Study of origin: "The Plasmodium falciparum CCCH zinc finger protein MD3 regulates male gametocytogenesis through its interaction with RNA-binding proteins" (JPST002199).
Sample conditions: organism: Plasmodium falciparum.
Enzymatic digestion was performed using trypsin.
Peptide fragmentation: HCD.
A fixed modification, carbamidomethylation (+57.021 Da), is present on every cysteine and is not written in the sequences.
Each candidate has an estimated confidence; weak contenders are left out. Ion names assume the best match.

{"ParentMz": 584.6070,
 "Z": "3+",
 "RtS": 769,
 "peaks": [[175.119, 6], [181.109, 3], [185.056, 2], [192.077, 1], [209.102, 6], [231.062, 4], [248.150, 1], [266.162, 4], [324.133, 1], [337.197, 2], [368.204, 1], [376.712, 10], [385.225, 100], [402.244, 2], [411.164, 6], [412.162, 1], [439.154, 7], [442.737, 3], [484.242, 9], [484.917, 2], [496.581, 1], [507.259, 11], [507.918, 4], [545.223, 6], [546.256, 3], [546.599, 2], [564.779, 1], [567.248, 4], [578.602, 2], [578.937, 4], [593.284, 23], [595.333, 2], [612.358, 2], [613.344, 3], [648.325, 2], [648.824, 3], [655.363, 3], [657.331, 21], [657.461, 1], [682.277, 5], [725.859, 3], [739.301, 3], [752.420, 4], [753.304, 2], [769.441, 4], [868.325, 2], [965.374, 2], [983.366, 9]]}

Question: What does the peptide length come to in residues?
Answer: Residues: 15.

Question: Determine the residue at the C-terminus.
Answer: R = arginine.

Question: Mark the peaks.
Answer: y(1) +R at 175.119, y(3) +LN at 402.244, y(6) +PNR at 769.441, y(6)^2+ at 385.225, y(7)^2+ +D at 442.737, y(8)^2+ +E at 507.259, y(9)^2+ +D at 564.779, y(10)^2+ +G at 593.284, y(11)^2+ +K at 657.331, y(12)^2+ +H at 725.859, y(12)^3+ at 484.242, y(13)^3+ +A at 507.918, b(2) +DD at 231.062, b(4) +AH at 439.154, b(5) +K at 567.248, b(7) +GD at 739.301, b(9) +ED at 983.366, y(5)-NH3 at 655.363, y(6)-NH3 at 752.420, y(6)-NH3^2+ at 376.712, y(11)-H2O^2+ at 648.325, y(11)-NH3^2+ at 648.824, a(4) at 411.164, p-H2O^3+ at 578.602, p-NH3^3+ at 578.937, internal-AH-CO at 181.109, internal-AH at 209.102, internal-HK at 266.162, internal-AHK at 337.197, internal-PNR at 368.204, internal-PNRLN at 595.333

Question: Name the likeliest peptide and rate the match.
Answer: {"DDAHKGDEDPNRLNR": 0.99}